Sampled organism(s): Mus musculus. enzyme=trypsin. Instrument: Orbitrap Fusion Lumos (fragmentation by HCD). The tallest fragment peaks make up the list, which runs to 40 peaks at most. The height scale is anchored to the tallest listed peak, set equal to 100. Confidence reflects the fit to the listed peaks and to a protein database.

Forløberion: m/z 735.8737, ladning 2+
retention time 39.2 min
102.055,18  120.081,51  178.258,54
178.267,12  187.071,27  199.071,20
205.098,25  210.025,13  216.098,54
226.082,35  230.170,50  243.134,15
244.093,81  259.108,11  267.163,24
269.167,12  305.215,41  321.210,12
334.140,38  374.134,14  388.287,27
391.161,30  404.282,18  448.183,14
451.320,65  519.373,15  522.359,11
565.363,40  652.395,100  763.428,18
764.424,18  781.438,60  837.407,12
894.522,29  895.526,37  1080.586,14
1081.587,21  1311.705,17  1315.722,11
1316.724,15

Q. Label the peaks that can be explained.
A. 102.06 Imm-E; 120.08 Imm-F; 187.07 int(GE); 205.10 int(FG); 216.10 a2; 226.08 b2-H2O; 243.13 int(EL); 244.09 b2; 305.22 cleaved tag; 334.14 int(EFG); 374.13 b3-NH3; 391.16 b3; 448.18 b4; 451.32 y1; 565.36 y2; 652.40 y3; 763.43 y4-H2O; 781.44 y4; 894.52 y5; 1080.59 y7

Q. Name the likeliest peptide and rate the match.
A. NEFGELESNK(tmtpro)
Certainty: 0.99
Lower-ranked matches: n/a

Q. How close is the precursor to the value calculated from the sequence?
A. Taking 735.8734 as the calculated m/z, the error equals +0.4 ppm.

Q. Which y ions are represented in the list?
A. y1, y2, y3, y4, y5 and y7.